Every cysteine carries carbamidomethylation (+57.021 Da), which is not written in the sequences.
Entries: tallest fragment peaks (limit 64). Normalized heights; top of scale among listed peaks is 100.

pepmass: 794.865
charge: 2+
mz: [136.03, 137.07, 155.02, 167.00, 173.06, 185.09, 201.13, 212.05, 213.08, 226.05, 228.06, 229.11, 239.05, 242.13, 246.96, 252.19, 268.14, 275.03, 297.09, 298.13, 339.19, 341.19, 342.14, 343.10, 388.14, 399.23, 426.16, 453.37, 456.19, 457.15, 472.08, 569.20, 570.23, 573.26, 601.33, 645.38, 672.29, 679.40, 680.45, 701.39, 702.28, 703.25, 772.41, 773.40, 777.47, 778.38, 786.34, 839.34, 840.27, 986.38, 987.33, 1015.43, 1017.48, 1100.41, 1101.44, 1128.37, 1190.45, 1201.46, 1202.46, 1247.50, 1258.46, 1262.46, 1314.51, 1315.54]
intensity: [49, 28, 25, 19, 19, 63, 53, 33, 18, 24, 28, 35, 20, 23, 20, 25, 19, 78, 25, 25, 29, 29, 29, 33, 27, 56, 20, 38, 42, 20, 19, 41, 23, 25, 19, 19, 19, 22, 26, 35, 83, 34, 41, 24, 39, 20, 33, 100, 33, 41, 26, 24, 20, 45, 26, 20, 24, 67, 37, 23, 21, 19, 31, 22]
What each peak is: 185.09 y1 | 399.23 y3 | 645.38 y5 | 702.28 y6 | 839.34 y7 | 986.38 y8 | 1100.41 y9 | 1201.46 y10 | 601.33 y10(2+) | 1314.51 y11 | 275.03 b2 | 388.14 b3 | 1190.45 b10 | 167.00 y1-H2O | 268.14 y2-H2O | 472.08 b4-NH3 | 246.96 a2 | 786.34 prec-H2O(2+) | 703.25 y6 M+1 | 840.27 y7 M+1 | 987.33 y8 M+1 | 1101.44 y9 M+1 | 1202.46 y10 M+1 | 1315.54 y11 M+1
Call: NCLTNFHGMDLTR[Label:13C(6)15N(4)]
Confidence in the match: 0.99
Also possible: none
Formula: C59[13C]6H103N17[15N]4O21S2 | Matched intensity: 46% | Bonds covered: 9 of 12

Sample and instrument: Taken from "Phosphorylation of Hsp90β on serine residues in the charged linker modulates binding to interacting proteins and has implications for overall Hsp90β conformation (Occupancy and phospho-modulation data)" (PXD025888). Species sampled: Homo sapiens. Note that the instrument was Orbitrap Fusion. Expect fragment mass errors of up to 0.5 m/z.